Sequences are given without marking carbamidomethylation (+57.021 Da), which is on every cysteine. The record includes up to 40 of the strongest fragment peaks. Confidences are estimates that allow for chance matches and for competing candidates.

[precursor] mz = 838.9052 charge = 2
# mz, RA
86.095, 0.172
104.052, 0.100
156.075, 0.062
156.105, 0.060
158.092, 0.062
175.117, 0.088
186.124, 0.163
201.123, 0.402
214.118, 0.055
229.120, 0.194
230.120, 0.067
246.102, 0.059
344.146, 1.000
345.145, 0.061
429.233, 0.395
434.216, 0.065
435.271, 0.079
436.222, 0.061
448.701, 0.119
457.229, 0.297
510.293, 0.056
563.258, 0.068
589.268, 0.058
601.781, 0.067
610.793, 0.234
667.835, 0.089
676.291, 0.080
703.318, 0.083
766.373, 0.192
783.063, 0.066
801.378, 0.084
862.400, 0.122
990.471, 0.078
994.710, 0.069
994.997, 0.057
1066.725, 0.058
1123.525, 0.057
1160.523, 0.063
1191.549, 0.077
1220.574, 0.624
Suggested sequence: LDDLPDEISEDLFR
Assignment confidence: 0.99
Modified residues: none
Formula: C73H113N17O28
Calculated monoisotopic mass: 1675.7941 Da
Bonds covered: 7 of 13
From protein: HIT family hydrolase (hit, I3R165)
Position in protein: 50-63
Organism: Haloferax mediterranei
Order not shown by the fragments: L1-D2, D6-I8, S9-D11, L12-F13
Annotated peaks: 86.095: immonium L/I; 158.092: y1-NH3; 175.117: y1; 201.123: a2; 229.120: b2; 344.146: b3; 429.233: a4; 435.271: y3; 457.229: b4; 610.793: y10^2+; 766.373: y6; 1123.525: y9; 1220.574: y10

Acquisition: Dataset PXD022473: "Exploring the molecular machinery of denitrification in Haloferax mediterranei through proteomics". This sample is of Haloferax mediterranei ATCC 33500 origin. Proteolysis: trypsin. Ions fragmented via CID.